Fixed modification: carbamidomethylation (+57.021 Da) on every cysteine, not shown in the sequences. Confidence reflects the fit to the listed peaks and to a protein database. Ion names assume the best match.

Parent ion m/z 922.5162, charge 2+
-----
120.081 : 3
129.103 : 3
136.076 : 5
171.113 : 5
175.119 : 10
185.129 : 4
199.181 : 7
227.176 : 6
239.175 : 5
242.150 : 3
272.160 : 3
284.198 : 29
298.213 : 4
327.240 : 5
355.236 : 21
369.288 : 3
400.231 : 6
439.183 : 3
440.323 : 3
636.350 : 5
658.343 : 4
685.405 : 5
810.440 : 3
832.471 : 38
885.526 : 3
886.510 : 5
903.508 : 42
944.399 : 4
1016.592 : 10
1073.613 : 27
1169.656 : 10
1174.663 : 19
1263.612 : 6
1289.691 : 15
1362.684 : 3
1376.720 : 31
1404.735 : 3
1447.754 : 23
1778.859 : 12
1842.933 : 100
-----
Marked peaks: Imm-Y (136.08), b2 (171.11), y1 (175.12), internal LA (185.13), internal IL-CO (199.18), internal IL (227.18), internal GIA (242.15), internal LAS (272.16), b3 (284.20), internal ILA (298.21), internal GILA (355.24), y5 (636.35), b9-H2O (810.44), y7 (832.47), y8 (903.51), y9 (1016.59), y10 (1073.61), y11 (1174.66), y12 (1289.69), y13 (1376.72), y14 (1447.75)
Call: IGILASDTGIAPVYQVAR
Posterior probability: 0.99
Also possible: none
Chemical formula: C83H138N22O25
Calculated mass: 1843.0203 Da
Error: -1.4 ppm
Explained intensity: 62%
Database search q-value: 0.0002

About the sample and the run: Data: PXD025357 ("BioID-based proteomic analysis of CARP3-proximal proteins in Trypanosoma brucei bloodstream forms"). Organism(s): Trypanosoma brucei. Protein digestion was performed with trypsin. Acquisition instrument: Q Exactive. Processing: isotope clusters collapsed and converted to charge 1; other peaks left as measured.